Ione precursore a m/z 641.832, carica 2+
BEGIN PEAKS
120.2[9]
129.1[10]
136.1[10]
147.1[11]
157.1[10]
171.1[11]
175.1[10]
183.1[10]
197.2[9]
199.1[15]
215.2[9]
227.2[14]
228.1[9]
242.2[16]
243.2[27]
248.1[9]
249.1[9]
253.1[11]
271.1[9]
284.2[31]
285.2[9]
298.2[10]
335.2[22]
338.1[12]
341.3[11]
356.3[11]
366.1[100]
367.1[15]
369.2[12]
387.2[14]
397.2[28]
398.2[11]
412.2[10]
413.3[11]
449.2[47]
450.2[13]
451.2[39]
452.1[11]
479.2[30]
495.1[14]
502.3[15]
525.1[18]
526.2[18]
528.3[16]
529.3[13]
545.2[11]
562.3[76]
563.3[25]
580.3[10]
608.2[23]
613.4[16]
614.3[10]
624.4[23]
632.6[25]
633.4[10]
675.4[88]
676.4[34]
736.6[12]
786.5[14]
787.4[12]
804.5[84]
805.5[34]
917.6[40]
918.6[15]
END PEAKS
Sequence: TC[Trioxidation]ILEILNSTK
Posterior probability: 85%
Other contenders: none
Formula: C53H95N13O21S
Matched intensity: 55%
Bond coverage: 9 of 10
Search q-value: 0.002
Source protein: Titin (TTN, Q8WZ42)
Location: 6967-6977
Protein's organism: Homo sapiens
Stretches of unproven order: T1-C2
Annotation:
129.1 y1-H2O
147.1 y1
248.1 y2
253.1 b2
335.2 y3
338.1 a3
366.1 b3
367.1 b3 isotope
449.2 y4
450.2 y4 isotope
479.2 b4
545.2 y5-NH3
562.3 y5
563.3 y5 isotope
608.2 b5
675.4 y6
676.4 y6 isotope
786.5 y7-H2O
804.5 y7
805.5 y7 isotope
917.6 y8
918.6 y8 isotope

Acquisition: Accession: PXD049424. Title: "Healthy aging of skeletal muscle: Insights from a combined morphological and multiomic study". Species sampled: Homo sapiens. Cryosections lysed in SDS buffer with sonication, reduced (TCEP), alkylated (IAA), S-Trap trypsin digestion; nano-LC C18 120 min gradient, DIA acquisition on Orbitrap with iRT standards; MaxQuant library-based LFQ. Experimental condition: material: skeletal muscle biopsy; clinical group: healthy (no neuromuscular disorder); extract: whole tissue protein lysate, tryptic digest. Digestion of the proteins employed trypsin. The instrument was Orbitrap Fusion Lumos, and the fragmentation method was HCD. Expect fragment mass errors of up to 0.5 m/z.